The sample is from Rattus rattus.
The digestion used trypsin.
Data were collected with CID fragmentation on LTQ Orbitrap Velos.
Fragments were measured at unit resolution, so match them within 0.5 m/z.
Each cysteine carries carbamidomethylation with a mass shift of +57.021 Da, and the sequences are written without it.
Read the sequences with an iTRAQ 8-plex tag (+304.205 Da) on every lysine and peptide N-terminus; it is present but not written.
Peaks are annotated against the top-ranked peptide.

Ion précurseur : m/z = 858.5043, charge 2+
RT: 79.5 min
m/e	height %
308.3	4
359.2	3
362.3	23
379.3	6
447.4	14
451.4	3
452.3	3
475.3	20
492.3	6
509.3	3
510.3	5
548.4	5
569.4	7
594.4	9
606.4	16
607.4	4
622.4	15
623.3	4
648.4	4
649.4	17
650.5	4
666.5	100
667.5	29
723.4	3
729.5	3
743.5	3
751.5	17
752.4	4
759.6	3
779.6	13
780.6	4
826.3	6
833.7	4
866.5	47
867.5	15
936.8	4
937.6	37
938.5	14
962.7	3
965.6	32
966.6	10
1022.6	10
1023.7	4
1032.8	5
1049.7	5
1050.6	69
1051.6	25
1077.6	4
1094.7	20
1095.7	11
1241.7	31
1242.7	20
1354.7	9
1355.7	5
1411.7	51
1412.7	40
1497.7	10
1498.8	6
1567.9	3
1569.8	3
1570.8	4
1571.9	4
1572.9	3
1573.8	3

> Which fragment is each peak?
y3+ +ALR = 359.2, y5+ +PI = 569.4, y6+ +P = 666.5, y7+ +L = 779.6, y9+ +DA = 965.6, y10+ +E = 1094.7, y11+ +F = 1241.7, y12+ +L = 1354.7, b1+ +G = 362.3, b2+ +L = 475.3, b3+ +F = 622.4, b4+ +E = 751.5, b5+ +D = 866.5, b6+ +A = 937.6, b7+ +L = 1050.6, y6-H2O+ = 648.4, y6-NH3+ = 649.4, y10-NH3+ = 1077.6, a2+ = 447.4, a3+ = 594.4, a4+ = 723.4, a7+ = 1022.6, b3+ isotope = 623.3, y6-NH3+ isotope = 650.5, y6+ isotope = 667.5, b4+ isotope = 752.4, y7+ isotope = 780.6, b5+ isotope = 867.5, b6+ isotope = 938.5, y9+ isotope = 966.6, b7+ isotope = 1051.6, y10+ isotope = 1095.7, y11+ isotope = 1242.7, y12+ isotope = 1355.7

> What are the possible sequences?
GLFEDALPPIALR [high, 99%]

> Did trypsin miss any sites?
Missed cleavages: none.